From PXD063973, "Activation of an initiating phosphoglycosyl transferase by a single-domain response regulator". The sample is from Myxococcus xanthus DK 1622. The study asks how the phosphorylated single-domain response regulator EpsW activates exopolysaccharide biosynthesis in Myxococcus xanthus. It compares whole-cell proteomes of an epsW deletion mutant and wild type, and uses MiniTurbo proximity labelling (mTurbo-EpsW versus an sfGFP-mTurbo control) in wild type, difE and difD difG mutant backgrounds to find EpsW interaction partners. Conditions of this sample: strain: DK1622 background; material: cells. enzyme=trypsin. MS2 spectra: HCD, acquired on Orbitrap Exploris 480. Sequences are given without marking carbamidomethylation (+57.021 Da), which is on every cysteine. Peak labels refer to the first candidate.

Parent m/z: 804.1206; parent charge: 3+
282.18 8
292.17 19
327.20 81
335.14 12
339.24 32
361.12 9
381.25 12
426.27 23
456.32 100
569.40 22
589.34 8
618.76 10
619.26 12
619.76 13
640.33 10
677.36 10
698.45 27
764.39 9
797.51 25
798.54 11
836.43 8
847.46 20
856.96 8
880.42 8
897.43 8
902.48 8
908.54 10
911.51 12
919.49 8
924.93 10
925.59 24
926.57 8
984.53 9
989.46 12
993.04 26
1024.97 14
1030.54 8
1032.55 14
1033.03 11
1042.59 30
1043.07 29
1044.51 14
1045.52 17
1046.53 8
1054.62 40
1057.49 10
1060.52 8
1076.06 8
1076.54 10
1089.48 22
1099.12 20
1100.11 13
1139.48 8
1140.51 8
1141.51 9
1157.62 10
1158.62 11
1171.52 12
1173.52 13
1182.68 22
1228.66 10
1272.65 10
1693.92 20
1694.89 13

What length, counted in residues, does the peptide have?
Residue count: 22.

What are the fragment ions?
mz,ion
292.17,int(YK)
327.20,b3+
339.24,int(PLK)
426.27,b4+
456.32,y4+
569.40,y5+
589.34,b5+
698.45,y6+
797.51,y7+
847.46,y16++
856.96,b16++
908.54,y8-NH3+
911.51,y17++
984.53,y18-NH3++
993.04,y18++
1042.59,y19++
1054.62,y9+
1099.12,y20++
1157.62,b11+
1158.62,b11+ isotope
1182.68,y10+
1228.66,b12+
1693.92,y16+
1694.89,b16-H2O+

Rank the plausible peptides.
- VNIVYKPATGNAQEQVELPLKV 90%

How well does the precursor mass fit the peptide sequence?
The m/z calculates to 804.1162, so the error is +5.5 ppm.